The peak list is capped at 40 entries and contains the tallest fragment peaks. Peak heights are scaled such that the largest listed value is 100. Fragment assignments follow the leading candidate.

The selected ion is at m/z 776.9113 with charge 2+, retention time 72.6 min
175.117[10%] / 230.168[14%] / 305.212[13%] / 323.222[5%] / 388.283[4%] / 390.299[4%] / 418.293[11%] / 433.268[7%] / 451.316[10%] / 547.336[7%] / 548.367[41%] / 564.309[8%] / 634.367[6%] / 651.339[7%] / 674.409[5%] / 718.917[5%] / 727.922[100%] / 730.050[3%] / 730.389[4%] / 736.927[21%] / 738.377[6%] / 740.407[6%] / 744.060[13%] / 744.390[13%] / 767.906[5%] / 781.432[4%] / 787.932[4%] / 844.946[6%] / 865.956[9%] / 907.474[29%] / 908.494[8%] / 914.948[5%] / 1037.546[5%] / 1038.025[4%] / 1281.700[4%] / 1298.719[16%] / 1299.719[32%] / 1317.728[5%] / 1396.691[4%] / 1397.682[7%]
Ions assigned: {"451.316": "y1", "548.367": "y2", "418.293": "b1", "547.336": "b2", "634.367": "b3", "781.432": "b4", "674.409": "y4-H3PO4", "1037.546": "y7-H3PO4", "907.474": "b6-H3PO4", "390.299": "a1", "727.922": "parent-H3PO4(2+)", "767.906": "parent-H2O(2+)", "305.212": "whole tag"}
Proposed sequence: (+304.21)-IESFGS(+79.97)PK(+304.21)
Confidence in the match: 0.99
Lower-ranked matches: none close
Mods: a TMTpro tag on the N-terminus, phosphorylation on S6 and a TMTpro tag on K8
Molecular formula: C55[13C]14H112N11[15N]4O22P
Intensity explained: 51%
Bond coverage: 6 of 7
Neutral mass: 1551.808 Da
Order taken from the database: G5-S6

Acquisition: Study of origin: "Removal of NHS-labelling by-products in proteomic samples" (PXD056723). The study's record names Homo sapiens and Bos taurus. The sample: strain: Expi293; material: cell line tryptic peptides; treatment: pooled quench conditions; extract: phosphopeptide enriched (Zr IMAC); pooled channels: Tris, hydroxylamine, methylamine quench. Cleavage enzyme: trypsin. Tandem mass spectra were obtained on Orbitrap Ascend by means of HCD fragmentation.